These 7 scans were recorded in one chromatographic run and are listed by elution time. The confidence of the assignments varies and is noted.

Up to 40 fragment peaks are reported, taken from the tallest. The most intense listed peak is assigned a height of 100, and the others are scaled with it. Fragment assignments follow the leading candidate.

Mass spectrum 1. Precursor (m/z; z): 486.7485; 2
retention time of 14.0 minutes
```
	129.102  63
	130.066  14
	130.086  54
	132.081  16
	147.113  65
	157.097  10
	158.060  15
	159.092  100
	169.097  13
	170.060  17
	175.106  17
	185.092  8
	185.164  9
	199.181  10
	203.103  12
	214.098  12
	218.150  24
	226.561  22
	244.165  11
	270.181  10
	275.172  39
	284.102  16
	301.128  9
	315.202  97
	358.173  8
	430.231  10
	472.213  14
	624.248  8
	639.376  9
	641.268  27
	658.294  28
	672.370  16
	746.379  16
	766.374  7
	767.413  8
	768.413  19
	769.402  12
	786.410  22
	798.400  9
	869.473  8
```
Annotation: y1-H2O 129.102 | y1-NH3 130.086 | y1 147.113 | Imm-W 159.092 | int. PA 169.097 | y2 218.150 | b2-NH3 284.102 | b2 301.128 | y3 315.202 | int. NKD 358.173 | y4 430.231 | int. NNKD 472.213 | b5-NH3 641.268 | b5 658.294 | y6 672.370 | y7 786.410
Leading candidate: WNNKDPAK (confidence 99%)
Formula: C43H65N13O13
Explained intensity: 64%
From protein: ABC-type dipeptide transport system, periplasmic component (Ferpe_1837, H9UEE5)

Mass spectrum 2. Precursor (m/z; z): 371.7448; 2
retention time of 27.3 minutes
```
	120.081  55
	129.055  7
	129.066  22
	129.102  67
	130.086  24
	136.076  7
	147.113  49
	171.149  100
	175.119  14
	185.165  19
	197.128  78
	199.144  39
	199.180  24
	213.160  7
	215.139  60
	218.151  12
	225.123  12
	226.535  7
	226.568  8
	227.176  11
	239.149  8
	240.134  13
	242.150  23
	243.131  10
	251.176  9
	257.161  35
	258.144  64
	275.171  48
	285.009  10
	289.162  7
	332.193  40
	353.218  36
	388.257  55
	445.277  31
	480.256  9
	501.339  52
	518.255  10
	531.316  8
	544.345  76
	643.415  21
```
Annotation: int. GA 129.066 | y1-H2O 129.102 | y1-NH3 130.086 | y1 147.113 | a2 171.149 | int. VL-CO 185.165 | b2 199.144 | int. VL 213.160 | y2 218.151 | y3-H2O 257.161 | y3-NH3 258.144 | y3 275.171 | y4 332.193 | y5 445.277 | y6 544.345 | y7 643.415
Leading candidate: VVVLGGAK (confidence 99%)
Formula: C34H63N9O9
Explained intensity: 55%
From protein: Phosphoglycerate kinase (pgk, H9UA74)

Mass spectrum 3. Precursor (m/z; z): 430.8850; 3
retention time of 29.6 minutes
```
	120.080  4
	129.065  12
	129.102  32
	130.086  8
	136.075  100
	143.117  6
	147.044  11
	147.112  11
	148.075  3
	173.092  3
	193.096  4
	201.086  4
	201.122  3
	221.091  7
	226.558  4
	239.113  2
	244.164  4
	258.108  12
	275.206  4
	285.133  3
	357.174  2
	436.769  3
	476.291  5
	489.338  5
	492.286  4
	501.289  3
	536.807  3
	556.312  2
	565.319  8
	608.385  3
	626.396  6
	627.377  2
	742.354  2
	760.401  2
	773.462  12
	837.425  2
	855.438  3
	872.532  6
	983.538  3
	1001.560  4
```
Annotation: a2 129.102 | y6 760.401
Leading candidate: GVTSWNDVEKR (confidence 45%)

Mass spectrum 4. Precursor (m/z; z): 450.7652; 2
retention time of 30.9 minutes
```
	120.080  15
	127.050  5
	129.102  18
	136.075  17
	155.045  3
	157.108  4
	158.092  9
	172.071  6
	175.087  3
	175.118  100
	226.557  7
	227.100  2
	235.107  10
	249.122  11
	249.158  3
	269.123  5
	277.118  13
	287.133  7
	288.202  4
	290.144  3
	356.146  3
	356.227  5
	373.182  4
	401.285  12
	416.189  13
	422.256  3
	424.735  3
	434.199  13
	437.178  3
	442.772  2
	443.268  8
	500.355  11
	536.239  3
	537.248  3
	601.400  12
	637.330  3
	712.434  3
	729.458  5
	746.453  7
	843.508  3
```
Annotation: b2-NH3 155.045 | y1-H2O 157.108 | y1-NH3 158.092 | b2 172.071 | y1 175.118 | y2 288.202 | y6-H2O^2 356.227 | y3 401.285 | y7^2 422.256 | y4 500.355 | y5 601.400 | y6-NH3 712.434 | y6 729.458 | y7 843.508
Leading candidate: GNQTVLLR (confidence 99%)
Formula: C38H69N13O12
Explained intensity: 50%
From protein: L-lysine 2,3-aminomutase (Ferpe_0541, H9UAY6)

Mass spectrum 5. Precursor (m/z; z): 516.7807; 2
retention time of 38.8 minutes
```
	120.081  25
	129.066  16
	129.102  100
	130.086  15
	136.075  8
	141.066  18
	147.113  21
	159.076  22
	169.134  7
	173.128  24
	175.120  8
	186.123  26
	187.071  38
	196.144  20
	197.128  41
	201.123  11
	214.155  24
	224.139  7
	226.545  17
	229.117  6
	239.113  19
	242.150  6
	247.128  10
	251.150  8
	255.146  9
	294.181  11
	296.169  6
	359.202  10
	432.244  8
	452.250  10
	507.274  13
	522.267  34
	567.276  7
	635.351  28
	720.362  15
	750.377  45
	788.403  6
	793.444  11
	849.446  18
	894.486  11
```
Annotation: Imm-F 120.081 | y1-H2O 129.102 | y1-NH3 130.086 | y1 147.113 | b4-H2O^2 224.139 | b2 239.113 | y2 294.181 | y4 452.250 | prec-H2O^2 507.274 | y5 567.276 | b7-H2O 720.362 | y7 793.444 | y8 894.486
Leading candidate: HTLIDGTFK selected as M+1 (confidence 99%)
Formula: C47H74N12O14
Explained intensity: 36%
From protein: CRISPR-associated protein, Cmr6 family (Ferpe_1532, H9UDK7)

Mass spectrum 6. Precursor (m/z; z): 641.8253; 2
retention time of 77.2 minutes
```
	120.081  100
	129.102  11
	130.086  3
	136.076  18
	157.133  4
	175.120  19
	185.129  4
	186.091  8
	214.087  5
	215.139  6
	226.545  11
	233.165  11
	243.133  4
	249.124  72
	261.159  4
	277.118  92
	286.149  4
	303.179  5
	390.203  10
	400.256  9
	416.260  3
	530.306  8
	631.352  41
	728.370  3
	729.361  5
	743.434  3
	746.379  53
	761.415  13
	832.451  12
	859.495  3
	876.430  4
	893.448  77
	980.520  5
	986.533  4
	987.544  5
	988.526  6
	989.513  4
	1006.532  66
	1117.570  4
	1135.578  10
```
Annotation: Imm-F 120.081 | y1 175.120 | int. EL-CO 215.139 | int. LF-CO 233.165 | int. EL 243.133 | a2 249.124 | int. LF 261.159 | b2 277.118 | y2-NH3 286.149 | y2 303.179 | b3 390.203 | y3 416.260 | y4 530.306 | y5 631.352 | y6-H2O 728.370 | y6-NH3 729.361 | y6 746.379 | y7-NH3 876.430 | y7 893.448 | y8-H2O 988.526 | y8-NH3 989.513 | y8 1006.532 | y9-H2O 1117.570 | y9 1135.578
Leading candidate: FELFDTNLQR (confidence 99%)
Formula: C58H87N15O18
Explained intensity: 84%
From protein: Peroxiredoxin (Ferpe_0763, H9UBI7)

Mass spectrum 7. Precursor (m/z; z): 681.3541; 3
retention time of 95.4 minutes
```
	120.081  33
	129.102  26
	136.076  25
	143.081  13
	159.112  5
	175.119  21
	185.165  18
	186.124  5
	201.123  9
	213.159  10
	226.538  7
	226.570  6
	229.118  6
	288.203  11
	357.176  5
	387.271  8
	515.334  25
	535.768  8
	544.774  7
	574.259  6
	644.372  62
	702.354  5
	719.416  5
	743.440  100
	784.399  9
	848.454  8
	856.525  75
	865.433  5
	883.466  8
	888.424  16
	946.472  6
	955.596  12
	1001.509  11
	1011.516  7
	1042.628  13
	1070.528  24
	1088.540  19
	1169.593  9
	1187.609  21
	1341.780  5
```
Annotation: Imm-F 120.081 | y1-H2O 129.102 | Imm-Y 136.076 | y6 719.416 | b7 784.399 | y7 848.454 | b8 883.466 | y8 1011.516
Leading candidate: IGHTFIDVFYEEAMKLK selected as M+1 (confidence 90%)
Formula: C96H145N21O26S
Explained intensity: 18%
From protein: GMP synthase [glutamine-hydrolyzing] (guaA, H9UA61)

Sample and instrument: Material from Fervidobacterium pennivorans DSM 9078 was analysed. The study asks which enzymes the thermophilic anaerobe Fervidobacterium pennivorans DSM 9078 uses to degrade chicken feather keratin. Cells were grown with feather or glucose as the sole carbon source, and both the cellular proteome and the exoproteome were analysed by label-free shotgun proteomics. Experimental condition: strain: DSM 9078; genome: CP003260. The protease used was trypsin. Measurements were performed with Orbitrap Exploris 480 as the instrument.